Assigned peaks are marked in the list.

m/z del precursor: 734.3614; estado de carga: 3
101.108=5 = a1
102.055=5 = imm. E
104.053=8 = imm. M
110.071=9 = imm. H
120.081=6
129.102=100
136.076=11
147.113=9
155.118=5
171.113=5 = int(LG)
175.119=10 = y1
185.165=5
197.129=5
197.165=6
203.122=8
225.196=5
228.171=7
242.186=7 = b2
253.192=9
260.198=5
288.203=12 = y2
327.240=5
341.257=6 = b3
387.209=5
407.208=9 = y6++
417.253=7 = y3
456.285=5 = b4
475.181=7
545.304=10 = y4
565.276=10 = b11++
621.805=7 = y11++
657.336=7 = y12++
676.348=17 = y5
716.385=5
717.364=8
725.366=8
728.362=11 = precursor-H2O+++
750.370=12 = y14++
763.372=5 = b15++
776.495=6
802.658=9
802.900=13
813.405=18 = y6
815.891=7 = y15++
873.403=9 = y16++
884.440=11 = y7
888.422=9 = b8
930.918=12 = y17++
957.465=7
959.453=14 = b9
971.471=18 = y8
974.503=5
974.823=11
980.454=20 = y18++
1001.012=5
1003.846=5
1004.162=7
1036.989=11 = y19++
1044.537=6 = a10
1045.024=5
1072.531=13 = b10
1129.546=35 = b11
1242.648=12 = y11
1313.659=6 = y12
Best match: KLVDDMGEALGTSAHMQELR
Match confidence: firm
Alternative assignments: none
PTMs: none | Formula: C91H153N27O32S2 | Calculated monoisotopic mass: 2200.0616 Da | Mass error: +0.3 ppm | Species: Methanococcus maripaludis | Neutral mass: 2200.062 Da | Order not shown by the fragments: G7-E8

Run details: Species in the dataset: Nitratidesulfovibrio vulgaris str. Hildenborough and Methanococcus maripaludis S2. The study examines how membrane proteins change when the methanogenic archaeon Methanococcus maripaludis grows in syntrophic coculture with the bacterium Desulfovibrio vulgaris. Monocultures of each partner and cocultures were grown anaerobically in CCMA medium to stationary phase, in 5 biological replicates each, and analysed by label-free proteomics. Recorded for this sample: treatment: monoculture; material: whole cells; medium: CCMA medium, anaerobic, 37 °C; time: stationary phase. Protease for the digest: trypsin. Fragmentation by HCD; spectra measured on Orbitrap Exploris 480.